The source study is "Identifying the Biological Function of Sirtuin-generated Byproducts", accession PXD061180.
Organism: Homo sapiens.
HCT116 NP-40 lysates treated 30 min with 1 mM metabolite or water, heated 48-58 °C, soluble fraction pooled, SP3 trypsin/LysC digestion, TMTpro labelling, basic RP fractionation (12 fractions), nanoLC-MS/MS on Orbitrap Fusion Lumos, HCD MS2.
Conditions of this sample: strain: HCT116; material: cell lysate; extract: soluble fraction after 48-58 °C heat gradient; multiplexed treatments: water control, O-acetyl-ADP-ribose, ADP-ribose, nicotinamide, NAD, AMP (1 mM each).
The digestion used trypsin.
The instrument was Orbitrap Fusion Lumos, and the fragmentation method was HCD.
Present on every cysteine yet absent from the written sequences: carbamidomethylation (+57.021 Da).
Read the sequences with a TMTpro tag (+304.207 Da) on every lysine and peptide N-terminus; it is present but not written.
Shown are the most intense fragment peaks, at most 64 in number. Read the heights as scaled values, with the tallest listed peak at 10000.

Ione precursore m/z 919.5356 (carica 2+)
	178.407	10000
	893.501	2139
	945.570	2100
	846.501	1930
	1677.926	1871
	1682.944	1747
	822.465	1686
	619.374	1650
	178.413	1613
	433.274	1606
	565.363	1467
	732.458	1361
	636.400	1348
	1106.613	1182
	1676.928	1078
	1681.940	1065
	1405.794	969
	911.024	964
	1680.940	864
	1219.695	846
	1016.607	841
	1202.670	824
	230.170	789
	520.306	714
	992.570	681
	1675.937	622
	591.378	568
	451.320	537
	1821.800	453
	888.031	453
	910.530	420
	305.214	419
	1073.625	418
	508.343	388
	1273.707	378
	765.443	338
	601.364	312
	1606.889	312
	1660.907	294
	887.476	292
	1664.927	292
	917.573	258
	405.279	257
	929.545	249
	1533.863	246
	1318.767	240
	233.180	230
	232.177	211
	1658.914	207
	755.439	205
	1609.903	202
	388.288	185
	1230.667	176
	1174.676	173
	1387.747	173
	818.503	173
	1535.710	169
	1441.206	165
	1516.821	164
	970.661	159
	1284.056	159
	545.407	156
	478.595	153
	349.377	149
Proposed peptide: QSVLNVAGEAGGK
Confidence: very strong, 99%
Mods: only the fixed ones
Molecular formula: C67[13C]14H138N18[15N]4O25
Mass error: +0.6 ppm
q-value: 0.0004
From protein: Sodium-dependent neutral amino acid transporter SLC6A17 (SLC6A17, Q9H1V8)
Residues: 35-47
Protein's organism: Homo sapiens
Fragment matches: tag ion = 305.214 | a1 = 405.279 | b1 = 433.274 | y1 = 451.320 | y2 = 508.343 | b2 = 520.306 | y3 = 565.363 | a3 = 591.378 | b3-H2O = 601.364 | b3 = 619.374 | y4 = 636.400 | b4 = 732.458 | y5 = 765.443 | a5 = 818.503 | y6 = 822.465 | b5 = 846.501 | y7 = 893.501 | precursor-H2O(2+) = 910.530 | precursor-NH3(2+) = 911.024 | a6 = 917.573 | b6 = 945.570 | y8 = 992.570 | b7 = 1016.607 | b8 = 1073.625 | y9 = 1106.613 | a9 = 1174.676 | b9 = 1202.670 | y10 = 1219.695 | b10 = 1273.707 | y11 = 1318.767 | b12 = 1387.747 | y12 = 1405.794